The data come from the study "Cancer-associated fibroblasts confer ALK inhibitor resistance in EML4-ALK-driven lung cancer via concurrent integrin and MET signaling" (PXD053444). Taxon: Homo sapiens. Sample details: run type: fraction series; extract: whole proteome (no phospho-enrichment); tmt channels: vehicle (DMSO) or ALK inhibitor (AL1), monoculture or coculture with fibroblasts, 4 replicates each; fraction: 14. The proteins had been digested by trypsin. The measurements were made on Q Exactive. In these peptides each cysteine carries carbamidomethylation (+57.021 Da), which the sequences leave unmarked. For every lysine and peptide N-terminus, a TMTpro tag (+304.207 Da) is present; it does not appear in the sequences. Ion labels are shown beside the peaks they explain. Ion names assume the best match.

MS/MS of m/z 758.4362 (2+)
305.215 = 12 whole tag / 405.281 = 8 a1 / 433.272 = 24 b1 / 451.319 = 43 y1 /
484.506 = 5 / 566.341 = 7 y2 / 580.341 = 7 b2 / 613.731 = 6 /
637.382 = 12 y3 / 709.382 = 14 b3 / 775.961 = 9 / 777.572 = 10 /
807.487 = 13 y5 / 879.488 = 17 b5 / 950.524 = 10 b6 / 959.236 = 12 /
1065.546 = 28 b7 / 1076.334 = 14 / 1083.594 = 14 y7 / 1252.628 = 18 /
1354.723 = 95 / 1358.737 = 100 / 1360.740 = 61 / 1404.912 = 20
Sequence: QFEGLADK, confident, 99%
PTMs: only the fixed ones
Mass error: -0.8 ppm
Bond coverage: 6 of 7
Source protein: Erlin-2 (ERLIN2, O94905)
Organism: Homo sapiens
Residues whose order the peaks leave open: G4-L5